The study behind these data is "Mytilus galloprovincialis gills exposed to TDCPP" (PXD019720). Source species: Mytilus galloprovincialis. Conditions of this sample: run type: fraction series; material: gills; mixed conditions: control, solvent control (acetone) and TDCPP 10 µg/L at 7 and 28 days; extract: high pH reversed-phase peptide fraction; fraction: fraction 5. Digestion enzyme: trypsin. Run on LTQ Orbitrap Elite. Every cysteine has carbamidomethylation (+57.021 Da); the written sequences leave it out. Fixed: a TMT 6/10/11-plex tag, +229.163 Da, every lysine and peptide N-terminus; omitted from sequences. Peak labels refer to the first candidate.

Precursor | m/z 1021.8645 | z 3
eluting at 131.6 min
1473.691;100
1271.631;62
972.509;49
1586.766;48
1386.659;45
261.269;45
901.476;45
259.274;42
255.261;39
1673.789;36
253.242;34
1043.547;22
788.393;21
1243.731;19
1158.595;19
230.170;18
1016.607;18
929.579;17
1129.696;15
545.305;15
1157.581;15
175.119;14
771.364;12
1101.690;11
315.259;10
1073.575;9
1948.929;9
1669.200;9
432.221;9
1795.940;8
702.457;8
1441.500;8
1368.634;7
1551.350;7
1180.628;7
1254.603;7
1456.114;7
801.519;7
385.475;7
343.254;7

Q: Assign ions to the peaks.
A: y1+ +R 175.119 | y3+ +QE 432.221 | y4+ +L 545.305 | y6+ +NE 788.393 | y7+ +L 901.476 | y8+ +A 972.509 | y9+ +A 1043.547 | y10+ +N 1157.581 | y11+ +N 1271.631 | y12+ +D 1386.659 | y13+ +S 1473.691 | y14+ +L 1586.766 | y15+ +S 1673.789 | b2+ +DK 702.457 | b3+ +V 801.519 | b4+ +Q 929.579 | b5+ +S 1016.607 | b6+ +L 1129.696 | b7+ +N 1243.731 | y6-NH3+ 771.364 | y11-NH3+ 1254.603 | y12-H2O+ 1368.634 | cleaved tag 230.170 | y10+ isotope 1158.595

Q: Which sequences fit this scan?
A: DKVQSLNM(+15.99)SLSDNNAALNELQER - almost certain